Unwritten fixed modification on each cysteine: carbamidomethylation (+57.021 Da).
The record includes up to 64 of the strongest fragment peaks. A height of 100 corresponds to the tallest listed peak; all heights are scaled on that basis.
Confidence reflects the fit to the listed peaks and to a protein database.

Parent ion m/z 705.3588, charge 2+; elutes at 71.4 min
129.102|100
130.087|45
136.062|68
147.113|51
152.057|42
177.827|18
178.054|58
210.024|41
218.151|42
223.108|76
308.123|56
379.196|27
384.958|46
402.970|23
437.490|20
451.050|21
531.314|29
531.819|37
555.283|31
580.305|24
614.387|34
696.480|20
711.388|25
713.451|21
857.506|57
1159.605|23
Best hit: SYGMNPTKDVVAK - 99%
Mods: none; Precursor mass error: +0.7 ppm; Matched intensity: 49%; Cleavages seen: 6 of 12; Observed mass: 1408.703 Da; Order not shown by the fragments: S1-Y2, M4-N5, P6-K8, D9-V11
Matched peaks: y(1)-H2O 129.102, y(1)-NH3 130.087, y(1) 147.113, y(2) 218.151, a(2) 223.108, b(3) 308.123, y(5) 531.314, y(11)++ 580.305, y(8) 857.506, y(11) 1159.605

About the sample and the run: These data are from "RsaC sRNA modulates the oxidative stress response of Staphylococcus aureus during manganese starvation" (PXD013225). This sample is of Staphylococcus aureus origin. Cytoplasmic protein extracts from cells grown 6 h, trypsin digestion, label-free spectral count nanoLC-MS/MS (TripleTOF 5600 or Q Exactive), in triplicate. Sample details: material: cytoplasmic proteins; method: label-free nanoLC-MS/MS. Digest: trypsin.